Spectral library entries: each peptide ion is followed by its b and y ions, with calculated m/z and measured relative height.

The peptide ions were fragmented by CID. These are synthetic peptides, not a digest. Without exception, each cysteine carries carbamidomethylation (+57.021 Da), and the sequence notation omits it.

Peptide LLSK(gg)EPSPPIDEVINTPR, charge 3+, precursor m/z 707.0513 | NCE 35
227.175 4% (b(2))
272.172 4% (y(2))
300.677 1% (y(5)²⁺)
314.207 2% (b(3))
373.219 5% (y(3))
472.246 2% (y(8)²⁺)
483.766 2% (b(8)²⁺)
487.262 15% (y(4))
528.788 1% (y(9)²⁺)
532.293 2% (b(9)²⁺)
556.345 6% (b(4))
577.314 4% (y(10)²⁺)
588.835 7% (b(10)²⁺)
600.346 29% (y(5))
625.841 100% (y(11)²⁺)
646.348 4% (b(11)²⁺)
669.357 8% (y(12)²⁺)
685.388 23% (b(5))
699.415 7% (y(6))
717.883 10% (y(13)²⁺)
760.404 14% (b(13)²⁺)
782.441 11% (b(6))
816.946 10% (b(14)²⁺)
828.457 6% (y(7))
869.473 21% (b(7))
873.967 3% (b(15)²⁺)
903.473 9% (y(15)²⁺)
924.491 7% (b(16)²⁺)
943.484 8% (y(8))
946.989 43% (y(16)²⁺)
966.525 2% (b(8))
1003.531 6% (y(17)²⁺)
1056.568 3% (y(9))
1153.621 3% (y(10))
1176.662 1% (b(10))
1250.674 1% (y(11))

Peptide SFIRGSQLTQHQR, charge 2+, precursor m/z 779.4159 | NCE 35
235.108 3% (b(2))
303.178 9% (y(2))
348.192 4% (b(3))
391.717 1% (y(6)²⁺)
440.236 14% (y(3))
445.248 1% (b(8)²⁺)
495.772 3% (b(9)²⁺)
499.262 5% (y(8)²⁺)
504.293 20% (b(4))
527.773 4% (y(9)²⁺)
559.801 4% (b(10)²⁺)
561.314 8% (b(5))
568.295 15% (y(4))
605.824 8% (y(10)²⁺)
628.331 11% (b(11)²⁺)
648.346 8% (b(6))
662.366 14% (y(11)²⁺)
669.343 27% (y(5))
692.360 44% (b(12)²⁺)
735.900 8% (y(12)²⁺)
782.427 6% (y(6))
889.489 15% (b(8))
910.485 11% (y(7))
990.537 18% (b(9))
997.517 14% (y(8))
1054.539 100% (y(9))
1118.595 47% (b(10))
1210.640 1% (y(10))
1255.654 27% (b(11))
1383.713 41% (b(12))

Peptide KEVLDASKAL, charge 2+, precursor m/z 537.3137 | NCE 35
203.139 12% (y(2))
258.145 9% (b(2))
328.684 1% (b(6)²⁺)
331.234 9% (y(3))
357.213 9% (b(3))
359.211 2% (y(7)²⁺)
372.200 2% (b(7)²⁺)
418.266 16% (y(4))
436.248 18% (b(8)²⁺)
470.297 16% (b(4))
471.766 100% (b(9)²⁺)
473.266 9% (y(9)²⁺)
489.303 31% (y(5))
585.324 24% (b(5))
604.330 19% (y(6))
656.361 16% (b(6))
717.414 22% (y(7))
743.393 31% (b(7))
816.483 23% (y(8))
871.488 42% (b(8))
942.525 4% (b(9))
945.525 40% (y(9))

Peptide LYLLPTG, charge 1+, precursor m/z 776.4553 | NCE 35
274.140 57% (y(3))
277.155 37% (b(2))
387.224 13% (y(4))
390.239 100% (b(3))
500.308 6% (y(5))
503.323 83% (b(4))
600.376 6% (b(5))
663.371 3% (y(6))
701.423 14% (b(6))

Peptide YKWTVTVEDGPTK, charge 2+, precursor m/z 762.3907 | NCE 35
248.160 1% (y(2))
292.166 28% (b(2))
345.213 2% (y(3))
402.235 36% (y(4))
478.245 28% (b(3))
517.262 10% (y(5))
579.293 11% (b(4))
616.812 2% (y(11)²⁺)
646.304 19% (y(6))
678.361 38% (b(5))
680.859 8% (y(12)²⁺)
745.373 33% (y(7))
779.409 6% (b(6))
846.420 73% (y(8))
878.477 13% (b(7))
945.489 26% (y(9))
1007.520 6% (b(8))
1046.536 55% (y(10))
1122.547 33% (b(9))
1179.568 2% (b(10))
1232.616 100% (y(11))
1377.668 3% (b(12))

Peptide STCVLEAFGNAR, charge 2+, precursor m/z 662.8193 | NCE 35
246.156 10% (y(2))
349.118 7% (b(3))
360.199 23% (y(3))
382.688 1% (y(7)²⁺)
417.220 100% (y(4))
448.186 23% (b(4))
488.764 3% (y(9)²⁺)
561.270 30% (b(5))
564.289 85% (y(5))
568.779 50% (y(10)²⁺)
619.303 3% (y(11)²⁺)
635.326 73% (y(6))
690.313 22% (b(6))
761.350 40% (b(7))
764.369 81% (y(7))
877.453 78% (y(8))
908.418 59% (b(8))
965.440 18% (b(9))
976.521 24% (y(9))
1079.483 14% (b(10))
1136.552 6% (y(10))
1150.520 10% (b(11))

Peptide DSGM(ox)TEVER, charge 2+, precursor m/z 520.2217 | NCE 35
175.119 38% (y(1))
203.066 13% (b(2))
260.088 8% (b(3))
266.640 13% (y(4)²⁺)
304.162 46% (y(2))
390.681 18% (y(6)²⁺)
403.230 56% (y(3))
407.123 64% (b(4))
419.192 56% (y(7)²⁺)
462.708 28% (y(8)²⁺)
508.171 41% (b(5))
532.273 38% (y(4))
633.320 100% (y(5))
637.213 21% (b(6))
736.282 21% (b(7))
780.356 21% (y(6))
837.377 59% (y(7))
865.324 18% (b(8))

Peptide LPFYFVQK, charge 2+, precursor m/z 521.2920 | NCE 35
211.144 5% (b(2))
261.158 1% (y(4)²⁺)
275.171 1% (y(2))
358.213 2% (b(3))
374.240 3% (y(3))
416.224 10% (y(6)²⁺)
464.750 100% (y(7)²⁺)
684.372 10% (y(5))
767.413 1% (b(6))
831.440 25% (y(6))
895.471 3% (b(7))
928.493 8% (y(7))

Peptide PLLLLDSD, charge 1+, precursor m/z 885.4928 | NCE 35
324.228 33% (b(3))
336.104 2% (y(3))
437.312 52% (b(4))
449.188 3% (y(4))
550.396 51% (b(5))
562.272 14% (y(5))
665.423 100% (b(6))
675.356 14% (y(6))
752.455 36% (b(7))
788.440 1% (y(7))

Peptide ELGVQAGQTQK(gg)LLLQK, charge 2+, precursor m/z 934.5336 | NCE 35
275.171 6% (y(2))
300.155 2% (b(3))
388.255 45% (y(3))
399.224 6% (b(4))
501.340 47% (y(4))
527.282 10% (b(5))
543.338 1% (y(8)²⁺)
598.320 13% (b(6))
607.367 4% (y(9)²⁺)
614.424 36% (y(5))
627.826 3% (b(11)²⁺)
635.878 5% (y(10)²⁺)
655.341 5% (b(7))
671.396 12% (y(11)²⁺)
684.367 2% (b(12)²⁺)
735.425 25% (y(12)²⁺)
740.910 4% (b(13)²⁺)
783.400 10% (b(8))
784.960 75% (y(13)²⁺)
797.452 12% (b(14)²⁺)
813.470 62% (y(14)²⁺)
856.561 30% (y(6))
861.481 13% (b(15)²⁺)
870.012 9% (y(15)²⁺)
884.447 9% (b(9))
984.620 18% (y(7))
1012.506 10% (b(10))
1085.668 60% (y(8))
1213.726 19% (y(9))
1254.644 14% (b(11))
1270.748 100% (y(10))
1341.785 77% (y(11))
1367.728 20% (b(12))
1469.844 30% (y(12))
1480.812 21% (b(13))
1593.896 22% (b(14))
1721.954 2% (b(15))